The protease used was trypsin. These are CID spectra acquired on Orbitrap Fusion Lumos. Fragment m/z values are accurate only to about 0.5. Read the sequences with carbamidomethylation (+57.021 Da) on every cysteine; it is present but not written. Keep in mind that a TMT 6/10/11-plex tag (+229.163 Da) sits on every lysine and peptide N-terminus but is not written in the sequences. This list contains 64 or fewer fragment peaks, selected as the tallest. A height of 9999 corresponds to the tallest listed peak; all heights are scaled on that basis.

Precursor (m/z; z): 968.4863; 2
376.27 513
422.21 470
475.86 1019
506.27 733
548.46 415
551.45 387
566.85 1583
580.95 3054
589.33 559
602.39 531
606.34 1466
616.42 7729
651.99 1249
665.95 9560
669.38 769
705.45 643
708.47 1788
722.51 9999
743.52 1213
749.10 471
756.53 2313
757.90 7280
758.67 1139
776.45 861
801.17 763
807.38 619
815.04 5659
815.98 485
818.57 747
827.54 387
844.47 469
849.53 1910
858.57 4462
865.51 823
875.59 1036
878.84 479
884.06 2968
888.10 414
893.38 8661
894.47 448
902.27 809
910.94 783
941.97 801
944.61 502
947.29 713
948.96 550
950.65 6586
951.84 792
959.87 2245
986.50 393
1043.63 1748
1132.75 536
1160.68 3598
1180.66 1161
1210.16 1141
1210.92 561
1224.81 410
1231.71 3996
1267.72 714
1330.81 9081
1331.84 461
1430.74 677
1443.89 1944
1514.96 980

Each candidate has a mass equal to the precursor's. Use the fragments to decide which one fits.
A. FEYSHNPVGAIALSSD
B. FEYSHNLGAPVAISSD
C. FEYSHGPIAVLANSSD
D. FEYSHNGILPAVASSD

C
Compare the matched b and y ions: 16 for A, 15 for B, 27 for C and 12 for D.

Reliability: confident
Assigned peaks: 422.21 y4, 506.27 b2, 580.95 b8^2+, 589.33 y6-NH3, 606.34 y6, 616.42 b9^2+, 665.95 b10^2+, 669.38 b3, 705.45 y7, 722.51 b11^2+, 756.53 b4, 757.90 b12^2+, 776.45 y8, 815.04 b13^2+, 858.57 b14^2+, 865.51 a5, 875.59 b5-H2O, 893.38 b5, 894.47 b5 isotope, 902.27 b15^2+, 950.65 b6, 951.84 b6 isotope, 959.87 precursor-H2O^2+, 986.50 y10, 1043.63 y11, 1132.75 a8, 1160.68 b8, 1180.66 y12, 1231.71 b9, 1267.72 y13, 1330.81 b10, 1331.84 b10 isotope, 1430.74 y14, 1443.89 b11, 1514.96 b12